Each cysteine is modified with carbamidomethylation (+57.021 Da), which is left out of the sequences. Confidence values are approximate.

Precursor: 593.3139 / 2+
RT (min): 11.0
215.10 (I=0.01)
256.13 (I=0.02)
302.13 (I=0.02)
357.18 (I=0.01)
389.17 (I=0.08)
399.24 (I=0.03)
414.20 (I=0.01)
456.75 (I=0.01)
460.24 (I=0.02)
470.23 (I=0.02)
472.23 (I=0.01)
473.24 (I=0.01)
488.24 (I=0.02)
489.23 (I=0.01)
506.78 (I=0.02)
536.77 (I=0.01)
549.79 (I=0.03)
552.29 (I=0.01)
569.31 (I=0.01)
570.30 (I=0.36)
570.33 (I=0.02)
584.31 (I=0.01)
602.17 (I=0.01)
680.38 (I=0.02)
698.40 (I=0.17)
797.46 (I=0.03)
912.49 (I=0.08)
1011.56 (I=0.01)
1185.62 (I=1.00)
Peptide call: SSVDVKPGSGPR
Assignment confidence: firm, 99%
Bonds covered: 7 of 11
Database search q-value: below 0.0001
Protein: 6-phosphogluconolactonase (SAMN05444388_105195, A0A1M5P155)
Residues: 207-218
Taxon: Flavobacterium johnsoniae
Precursor neutral mass: 1184.613 Da
Order not shown by the fragments: G8-R12
Ion assignments: 1185.62 precursor+ | 570.30 y(6)+ | 698.40 y(7)+ | 912.49 y(9)+ | 389.17 b(4)+ | 399.24 y(8)++ | 549.79 y(11)++ | 797.46 y(8)+ | 680.38 y(7)-H2O+ | 256.13 b(3)-H2O+ | 488.24 b(5)+ | 470.23 b(5)-H2O+ | 215.10 VD internal | 552.29 y(6)-H2O+ | 584.31 precursor-H2O++ | 1011.56 y(10)+ | 456.75 y(9)++ | 473.24 y(5)+

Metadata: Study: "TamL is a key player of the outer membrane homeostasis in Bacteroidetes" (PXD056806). Sample: Flavobacterium johnsoniae. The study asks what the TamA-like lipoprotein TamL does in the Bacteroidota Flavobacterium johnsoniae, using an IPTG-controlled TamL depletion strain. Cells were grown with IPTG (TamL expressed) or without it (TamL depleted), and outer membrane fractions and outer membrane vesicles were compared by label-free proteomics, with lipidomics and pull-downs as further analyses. The peptides come from proteins digested with trypsin. Instrument = timsTOF Pro.